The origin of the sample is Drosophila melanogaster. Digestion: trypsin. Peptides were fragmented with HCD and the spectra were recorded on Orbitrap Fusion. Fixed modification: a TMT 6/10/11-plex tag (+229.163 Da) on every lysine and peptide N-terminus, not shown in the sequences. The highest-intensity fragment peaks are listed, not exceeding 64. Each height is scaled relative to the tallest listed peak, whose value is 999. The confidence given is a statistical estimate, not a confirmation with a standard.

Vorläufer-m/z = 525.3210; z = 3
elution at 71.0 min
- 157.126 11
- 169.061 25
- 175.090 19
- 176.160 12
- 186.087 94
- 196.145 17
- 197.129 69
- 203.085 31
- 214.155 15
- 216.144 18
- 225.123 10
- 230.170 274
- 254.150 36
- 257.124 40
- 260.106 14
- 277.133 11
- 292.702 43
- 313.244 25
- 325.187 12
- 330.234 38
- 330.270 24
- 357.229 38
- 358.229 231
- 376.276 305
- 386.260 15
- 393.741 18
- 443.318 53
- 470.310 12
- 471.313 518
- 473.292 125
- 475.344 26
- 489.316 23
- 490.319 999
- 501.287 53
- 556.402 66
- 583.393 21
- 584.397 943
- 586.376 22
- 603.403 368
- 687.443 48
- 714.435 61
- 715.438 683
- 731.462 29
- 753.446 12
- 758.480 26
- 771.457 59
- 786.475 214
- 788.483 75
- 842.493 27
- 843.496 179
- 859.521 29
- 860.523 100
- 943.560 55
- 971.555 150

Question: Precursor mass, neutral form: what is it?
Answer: 1572.941 Da; that is (m/z − 1.00728) times 3.

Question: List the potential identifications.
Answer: QLLMAGQINK, almost certain, 99%

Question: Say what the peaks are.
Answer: 175.090 is internal MA-CO | 186.087 is internal GQ | 203.085 is internal MA | 230.170 is whole tag | 257.124 is internal AGQ | 260.106 is internal MAG | 330.234 is a1+ | 358.229 is b1+ | 376.276 is y1+ | 443.318 is a2+ | 471.313 is b2+ | 473.292 is y2-NH3+ | 490.319 is y2+ | 556.402 is a3+ | 584.397 is b3+ | 586.376 is y3-NH3+ | 603.403 is y3+ | 687.443 is a4+ | 714.435 is y4-NH3+ | 715.438 is b4+ | 731.462 is y4+ | 758.480 is a5+ | 771.457 is y5-NH3+ | 786.475 is b5+ | 788.483 is y5+ | 842.493 is y6-NH3+ | 843.496 is b6+ | 859.521 is y6+ | 943.560 is a7+ | 971.555 is b7+

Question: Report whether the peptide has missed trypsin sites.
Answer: No missed sites.

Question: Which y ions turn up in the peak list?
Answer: y1, y2, y3, y4, y5 and y6.

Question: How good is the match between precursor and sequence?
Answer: We calculate m/z 525.3215, so the error is -1.0 ppm.